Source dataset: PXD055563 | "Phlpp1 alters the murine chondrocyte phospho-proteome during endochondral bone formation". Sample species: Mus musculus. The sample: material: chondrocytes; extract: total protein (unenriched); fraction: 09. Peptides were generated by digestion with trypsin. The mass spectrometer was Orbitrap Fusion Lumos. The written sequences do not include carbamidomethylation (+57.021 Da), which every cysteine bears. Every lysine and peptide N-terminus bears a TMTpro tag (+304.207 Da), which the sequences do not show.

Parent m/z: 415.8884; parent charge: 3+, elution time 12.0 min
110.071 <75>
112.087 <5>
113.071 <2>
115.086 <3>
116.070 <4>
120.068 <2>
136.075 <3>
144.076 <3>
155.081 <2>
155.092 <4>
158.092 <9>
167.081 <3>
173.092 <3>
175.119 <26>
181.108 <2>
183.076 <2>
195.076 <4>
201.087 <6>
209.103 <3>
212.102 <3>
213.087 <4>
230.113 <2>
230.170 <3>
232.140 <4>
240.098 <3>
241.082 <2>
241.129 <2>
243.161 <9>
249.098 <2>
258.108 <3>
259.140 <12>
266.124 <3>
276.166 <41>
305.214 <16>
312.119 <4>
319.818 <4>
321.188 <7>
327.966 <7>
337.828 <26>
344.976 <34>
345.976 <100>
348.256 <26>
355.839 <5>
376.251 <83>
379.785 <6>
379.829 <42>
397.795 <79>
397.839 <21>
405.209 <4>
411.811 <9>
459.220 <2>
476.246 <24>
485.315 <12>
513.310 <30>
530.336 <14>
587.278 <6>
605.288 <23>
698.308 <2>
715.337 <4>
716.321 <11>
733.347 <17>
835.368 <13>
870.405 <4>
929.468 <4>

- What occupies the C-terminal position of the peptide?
  Residue: arginine (R).

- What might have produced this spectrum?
  AHQEAETR
Estimated confidence: firm

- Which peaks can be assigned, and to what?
  Imm-H = 110.071; Imm-R-NH3 = 112.087; y1-NH3 = 158.092; int. EA-CO = 173.092; y1 = 175.119; int. EA-H2O = 183.076; int. EA = 201.087; y4-NH3 2+ = 230.113; int. QE-H2O = 240.098; int. QE = 258.108; y2-NH3 = 259.140; int. HQ = 266.124; y2 = 276.166; cleaved tag = 305.214; b3 2+ = 321.188; a1 = 348.256; b1 = 376.251; y3 = 405.209; y4-NH3 = 459.220; y4 = 476.246; a2 = 485.315; b2 = 513.310; y5-H2O = 587.278; y5 = 605.288; y6-H2O = 715.337; y6-NH3 = 716.321; y6 = 733.347; y7 = 870.405

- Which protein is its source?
  Unconventional myosin-X (Myo10, F8VQB6), residues 849 to 856.

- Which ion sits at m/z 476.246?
  The peak at m/z 476.246 is the ion y4, which here means the last 4 residues (AETR), charge 1+.

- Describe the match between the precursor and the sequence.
  The error is 0.0 ppm relative to the theoretical m/z of 415.8884.

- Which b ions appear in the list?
  b1, b2 and b3.